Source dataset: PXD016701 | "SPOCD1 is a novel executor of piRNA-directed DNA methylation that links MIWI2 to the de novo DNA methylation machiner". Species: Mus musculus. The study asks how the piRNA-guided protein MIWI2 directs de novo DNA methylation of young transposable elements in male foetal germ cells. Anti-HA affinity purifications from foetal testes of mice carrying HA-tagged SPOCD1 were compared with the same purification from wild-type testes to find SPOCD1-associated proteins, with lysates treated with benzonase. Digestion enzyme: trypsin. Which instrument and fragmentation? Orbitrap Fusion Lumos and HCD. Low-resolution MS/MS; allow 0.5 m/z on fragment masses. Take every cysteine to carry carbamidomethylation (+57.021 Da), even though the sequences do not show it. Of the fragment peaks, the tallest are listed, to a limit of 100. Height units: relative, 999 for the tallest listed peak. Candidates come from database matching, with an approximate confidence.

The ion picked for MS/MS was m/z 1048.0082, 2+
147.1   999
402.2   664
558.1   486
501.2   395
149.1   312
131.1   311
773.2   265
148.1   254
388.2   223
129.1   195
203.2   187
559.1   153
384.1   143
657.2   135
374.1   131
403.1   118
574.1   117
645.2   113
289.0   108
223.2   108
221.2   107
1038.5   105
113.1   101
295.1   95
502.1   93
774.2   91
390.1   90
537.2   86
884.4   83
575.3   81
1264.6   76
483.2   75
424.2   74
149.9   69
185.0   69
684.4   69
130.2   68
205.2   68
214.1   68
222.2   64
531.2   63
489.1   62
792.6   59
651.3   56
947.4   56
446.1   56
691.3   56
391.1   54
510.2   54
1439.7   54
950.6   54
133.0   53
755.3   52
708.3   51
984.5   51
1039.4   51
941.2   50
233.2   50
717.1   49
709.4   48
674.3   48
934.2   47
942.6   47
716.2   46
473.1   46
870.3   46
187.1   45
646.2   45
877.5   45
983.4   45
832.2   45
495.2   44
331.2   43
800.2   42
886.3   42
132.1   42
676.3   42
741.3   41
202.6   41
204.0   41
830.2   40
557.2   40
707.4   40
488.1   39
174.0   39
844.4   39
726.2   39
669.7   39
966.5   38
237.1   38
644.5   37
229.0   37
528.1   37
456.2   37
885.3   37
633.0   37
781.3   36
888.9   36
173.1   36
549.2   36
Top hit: (+42.01)-MDLVGVSSPEPGPAAAWGPSK, probability 99%
PTMs: acetylation on the N-terminus
Calculated monoisotopic mass: 2094.0092 Da
Matched intensity: 49%
Bond coverage: 15 of 20
Source protein: Serine/threonine-protein kinase RIO3 (Riok3, Q9DBU3)
Species: Mus musculus
Order not fixed by the main ion series: P9-E10, P11-G12, P13-A15, P19-S20
Peak labels:
m/z 147.1: y1
m/z 331.2: y3
m/z 388.2: y4
m/z 574.1: y5
m/z 645.2: y6
m/z 884.4: y9
m/z 1038.5: y11
m/z 1264.6: y13
m/z 676.3: y14^2+
m/z 174.0: b1
m/z 289.0: b2
m/z 402.2: b3
m/z 501.2: b4
m/z 558.1: b5
m/z 657.2: b6
m/z 129.1: y1-H2O
m/z 557.2: y5-NH3
m/z 384.1: b3-H2O
m/z 483.2: b4-H2O
m/z 726.2: b7-H2O
m/z 374.1: a3
m/z 473.1: a4
m/z 403.1: b3 M+1
m/z 502.1: b4 M+1
m/z 559.1: b5 M+1
m/z 646.2: y6 M+1
m/z 885.3: y9 M+1